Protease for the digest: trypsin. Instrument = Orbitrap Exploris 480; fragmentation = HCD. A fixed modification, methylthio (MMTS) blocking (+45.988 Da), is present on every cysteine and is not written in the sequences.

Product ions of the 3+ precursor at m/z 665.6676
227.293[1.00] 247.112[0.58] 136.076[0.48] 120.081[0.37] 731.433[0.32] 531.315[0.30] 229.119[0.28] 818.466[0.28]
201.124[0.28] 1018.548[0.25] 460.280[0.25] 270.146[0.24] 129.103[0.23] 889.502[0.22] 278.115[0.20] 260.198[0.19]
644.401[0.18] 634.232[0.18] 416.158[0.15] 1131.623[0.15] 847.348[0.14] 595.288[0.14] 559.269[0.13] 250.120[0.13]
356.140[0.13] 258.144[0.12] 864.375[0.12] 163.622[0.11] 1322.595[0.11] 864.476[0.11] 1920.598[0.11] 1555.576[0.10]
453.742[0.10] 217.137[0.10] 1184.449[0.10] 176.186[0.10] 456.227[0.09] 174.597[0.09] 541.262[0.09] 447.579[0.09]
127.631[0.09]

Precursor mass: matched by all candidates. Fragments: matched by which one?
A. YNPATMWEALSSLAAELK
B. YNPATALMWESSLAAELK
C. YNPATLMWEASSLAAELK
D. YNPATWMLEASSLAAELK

D fits best.

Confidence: 0.99
Assigned peaks: 129.103 -> y1-18, 136.076 -> imm. Y, 250.120 -> a2, 260.198 -> y2, 270.146 -> int. PAT, 278.115 -> b2, 456.227 -> int. PATW, 460.280 -> y4, 531.315 -> y5, 644.401 -> y6, 731.433 -> y7, 818.466 -> y8, 847.348 -> b7-17, 864.375 -> b7, 889.502 -> y9, 1018.548 -> y10, 1131.623 -> y11